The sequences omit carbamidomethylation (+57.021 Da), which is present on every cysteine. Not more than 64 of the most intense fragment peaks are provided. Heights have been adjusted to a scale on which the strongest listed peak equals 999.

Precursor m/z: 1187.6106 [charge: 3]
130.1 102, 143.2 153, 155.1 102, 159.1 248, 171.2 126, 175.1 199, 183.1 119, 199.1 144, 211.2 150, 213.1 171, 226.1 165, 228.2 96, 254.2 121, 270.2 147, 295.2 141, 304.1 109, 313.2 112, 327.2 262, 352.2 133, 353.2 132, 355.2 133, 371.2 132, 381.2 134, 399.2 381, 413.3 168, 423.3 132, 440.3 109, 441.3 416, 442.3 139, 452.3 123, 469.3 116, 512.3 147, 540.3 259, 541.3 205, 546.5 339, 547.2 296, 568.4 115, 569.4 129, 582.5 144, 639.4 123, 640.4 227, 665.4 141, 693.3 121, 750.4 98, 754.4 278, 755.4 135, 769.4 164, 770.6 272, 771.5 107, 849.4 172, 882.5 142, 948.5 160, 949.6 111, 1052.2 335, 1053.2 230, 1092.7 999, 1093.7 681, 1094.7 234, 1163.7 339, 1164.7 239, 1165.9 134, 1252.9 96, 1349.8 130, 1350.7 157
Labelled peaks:
- a2, 143.2
- imm W, 159.1
- b2, 171.2
- y1, 175.1
- y2, 304.1
- b5, 440.3
- y3, 441.3
- y3+i, 442.3
- y4, 512.3
- b6, 569.4
- y10(2+), 582.5
- y5, 640.4
- y6, 769.4
- y7, 882.5
- y20(2+), 1052.2
- y9, 1092.7
- y9+i, 1093.7
- y10, 1163.7
- y10+i, 1164.7
- y11 or y26(2+), 1349.8
First choice: GLPDGEFFGVVVQLPGASGAVVDWAPLIEQAHER
Assignment confidence: fairly confident, 90%
Other possibilities: -
Modifications: none
Molecular formula: C163H246N42O48
Monoisotopic mass: 3559.8100 Da
Error: +0.0 ppm
Share of listed intensity explained: 42%
Bond coverage: 13 of 33
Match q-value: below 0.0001
From protein: Glycine dehydrogenase (decarboxylating) (gcvP, A0QYF7)
Protein positions: 211-244
Order taken from the database: G1-L2, P3-G5, F7-L14, P15-W24, P26-L27

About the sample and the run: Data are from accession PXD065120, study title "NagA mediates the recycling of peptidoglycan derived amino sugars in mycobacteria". The sample analysed here came from Mycolicibacterium smegmatis. The digest was prepared with trypsin. Run on Orbitrap Fusion. Expect fragment mass errors of up to 0.5 m/z.